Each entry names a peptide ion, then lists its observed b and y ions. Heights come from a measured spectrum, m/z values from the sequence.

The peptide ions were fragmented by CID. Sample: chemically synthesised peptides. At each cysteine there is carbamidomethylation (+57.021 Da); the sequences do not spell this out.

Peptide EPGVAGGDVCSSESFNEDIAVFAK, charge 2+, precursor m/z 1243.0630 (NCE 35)
365.218:19.8 [y3]
383.193:0.5 [b4]
454.230:2.1 [b5]
464.287:7.9 [y4]
511.251:3.8 [b6]
535.324:19.7 [y5]
648.408:12.4 [y6]
683.299:3.3 [b8]
763.435:12.8 [y7]
772.367:2.2 [y14^2]
782.368:7.8 [b9]
852.383:4.6 [y15^2]
892.477:13.8 [y8]
901.917:4.4 [y16^2]
942.399:4.9 [b10]
959.430:1.6 [y17^2]
1006.520:41.8 [y9]
1016.452:12.4 [y19^2]
1029.431:1.8 [b11]
1051.970:36.1 [y20^2]
1101.505:1.9 [y21^2]
1116.463:5.0 [b12]
1130.015:18.1 [y22^2]
1153.589:25.7 [y10]
1178.542:4.9 [y23^2]
1245.505:1.0 [b13]
1332.537:3.9 [b14]
1369.663:30.9 [y12]
1456.695:46.1 [y13]
1479.606:4.7 [b15]
1543.728:60.7 [y14]
1593.649:4.5 [b16]
1703.758:100.0 [y15]
1722.691:2.6 [b17]
1802.827:36.8 [y16]
1837.718:6.8 [b18]
1917.854:11.4 [y17]
1950.802:5.2 [b19]
1974.875:13.3 [y18]

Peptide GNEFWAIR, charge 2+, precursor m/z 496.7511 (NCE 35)
172.072:14.6 [b2]
175.119:22.5 [y1]
273.163:1.2 [y4^2]
288.203:27.1 [y2]
301.114:24.7 [b3]
346.698:0.7 [y5^2]
359.240:67.2 [y3]
411.219:4.6 [y6^2]
448.183:26.7 [b4]
468.240:7.4 [y7^2]
545.319:100.0 [y4]
634.262:25.3 [b5]
692.388:68.4 [y5]
705.299:15.1 [b6]
818.383:21.5 [b7]
821.430:29.5 [y6]

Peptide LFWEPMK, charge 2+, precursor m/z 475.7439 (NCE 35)
147.113:0.7 [y1]
261.160:28.4 [b2]
278.153:0.5 [y2]
345.668:1.6 [y5^2]
375.206:6.1 [y3]
419.202:3.1 [y6^2]
447.239:4.4 [b3]
504.249:5.7 [y4]
576.282:2.6 [b4]
673.334:1.1 [b5]
690.328:100.0 [y5]
804.375:2.2 [b6]
837.396:5.6 [y6]

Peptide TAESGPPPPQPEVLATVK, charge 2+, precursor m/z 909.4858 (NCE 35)
347.229:2.5 [y3]
389.167:0.8 [b4]
418.266:3.6 [y4]
446.188:2.0 [b5]
531.350:4.8 [y5]
541.316:1.2 [y10^2]
543.241:1.8 [b6]
589.843:4.8 [y11^2]
630.419:0.5 [y6]
638.369:11.6 [y12^2]
640.294:2.9 [b7]
686.895:100.0 [y13^2]
715.406:13.2 [y14^2]
737.346:1.6 [b8]
758.922:7.9 [y15^2]
759.461:4.0 [y7]
823.443:4.1 [y16^2]
834.399:2.5 [b9]
856.514:16.7 [y8]
962.458:7.8 [b10]
984.572:0.9 [y9]
1059.510:0.4 [b11]
1081.625:4.6 [y10]
1178.678:11.9 [y11]
1188.553:1.2 [b12]
1275.731:22.8 [y12]
1287.622:5.9 [b13]
1372.783:18.0 [y13]
1400.706:4.2 [b14]
1429.805:3.1 [y14]
1471.743:7.5 [b15]
1516.837:0.9 [y15]
1572.790:2.6 [b16]
1671.859:1.6 [b17]

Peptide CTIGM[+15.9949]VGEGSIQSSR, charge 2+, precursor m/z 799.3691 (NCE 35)
262.086:5.9 [b2]
262.151:5.9 [y2]
349.183:17.2 [y3]
375.170:5.3 [b3]
432.191:2.4 [b4]
432.215:2.4 [y8^2]
477.242:23.4 [y4]
510.259:0.7 [y10^2]
579.227:8.7 [b5]
583.777:2.6 [y11^2]
590.326:12.1 [y5]
612.288:4.5 [y12^2]
668.830:21.4 [y13^2]
677.358:15.5 [y6]
678.295:19.3 [b6]
719.354:3.2 [y14^2]
734.379:47.5 [y7]
735.316:22.0 [b7]
863.422:17.2 [y8]
864.359:14.7 [b8]
920.443:100.0 [y9]
921.380:31.9 [b9]
1008.412:4.9 [b10]
1019.512:37.8 [y10]
1121.497:7.2 [b11]
1166.547:10.4 [y11]
1223.568:52.0 [y12]
1249.555:11.7 [b12]
1336.587:15.6 [b13]
1336.653:15.6 [y13]
1423.619:2.9 [b14]
1437.700:0.2 [y14]

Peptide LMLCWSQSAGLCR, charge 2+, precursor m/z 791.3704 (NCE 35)
245.132:12.9 [b2]
332.166:1.8 [y6^2]
335.150:28.1 [y2]
358.216:7.8 [b3]
396.195:1.9 [y7^2]
439.711:3.6 [y8^2]
448.234:18.0 [y3]
505.255:94.8 [y4]
518.247:10.6 [b4]
576.292:38.8 [y5]
612.766:23.0 [y10^2]
663.324:80.2 [y6]
669.308:100.0 [y11^2]
704.326:25.8 [b5]
734.828:26.3 [y12^2]
791.358:1.1 [b6]
791.383:1.1 [y7]
878.415:84.4 [y8]
919.416:16.2 [b7]
1006.448:21.2 [b8]
1064.494:76.8 [y9]
1077.486:26.2 [b9]
1134.507:8.7 [b10]
1224.525:42.9 [y10]
1247.591:14.5 [b11]
1337.609:13.3 [y11]
1407.622:11.9 [b12]
1468.649:0.9 [y12]

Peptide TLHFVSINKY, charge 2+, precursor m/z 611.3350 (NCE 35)
182.081:5.4 [y1]
215.139:1.3 [b2]
310.176:5.3 [y2]
343.187:0.6 [b6^2]
352.198:15.7 [b3]
362.205:0.3 [y6^2]
424.219:6.0 [y3]
435.740:0.3 [y7^2]
456.751:5.2 [b8^2]
499.266:11.9 [b4]
504.269:100.0 [y8^2]
520.798:25.5 [b9^2]
537.303:4.3 [y4]
598.335:15.5 [b5]
624.335:11.8 [y5]
685.367:6.6 [b6]
723.404:16.7 [y6]
798.451:7.3 [b7]
870.472:23.4 [y7]
912.494:17.8 [b8]
1007.531:8.2 [y8]
1040.589:8.6 [b9]
1120.615:0.1 [y9]

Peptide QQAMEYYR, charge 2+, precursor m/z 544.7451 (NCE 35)
175.119:12.9 [y1]
257.124:5.0 [b2]
328.162:6.4 [b3]
338.182:43.2 [y2]
381.168:7.8 [y5^2]
416.687:23.9 [y6^2]
459.202:9.7 [b4]
480.716:35.7 [y7^2]
501.246:100.0 [y3]
588.245:2.6 [b5]
630.288:92.5 [y4]
751.308:1.6 [b6]
761.329:27.7 [y5]
832.366:31.8 [y6]
914.371:3.4 [b7]
960.424:10.0 [y7]

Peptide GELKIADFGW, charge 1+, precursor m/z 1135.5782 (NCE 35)
409.187:1.0 [y3]
428.250:15.9 [b4]
524.214:4.1 [y4]
541.334:52.1 [b5]
595.251:4.1 [y5]
612.372:28.6 [b6]
708.335:7.6 [y6]
727.398:61.1 [b7]
836.430:19.2 [y7]
874.467:100.0 [b8]
931.488:64.6 [b9]
949.514:76.7 [y8]
1078.557:0.3 [y9]

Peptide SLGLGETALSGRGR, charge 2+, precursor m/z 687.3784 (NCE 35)
201.123:5.8 [b2]
232.140:11.1 [y2]
258.145:34.1 [b3]
371.229:5.2 [b4]
388.242:3.4 [y3]
409.236:82.1 [y8^2]
428.250:27.0 [b5]
445.263:11.7 [y4]
473.757:7.7 [y9^2]
502.268:20.4 [y10^2]
532.295:21.6 [y5]
557.293:10.4 [b6]
558.810:25.9 [y11^2]
571.812:5.2 [b12^2]
587.320:100.0 [y12^2]
600.323:6.3 [b13^2]
643.862:14.4 [y13^2]
645.379:22.7 [y6]
658.341:6.6 [b7]
716.416:16.5 [y7]
729.378:9.0 [b8]
817.464:36.7 [y8]
842.462:4.2 [b9]
929.494:25.4 [b10]
946.506:6.0 [y9]
986.515:95.1 [b11]
1003.528:22.9 [y10]
1116.612:1.6 [y11]
1142.616:17.9 [b12]
1173.633:7.8 [y12]
1199.638:17.5 [b13]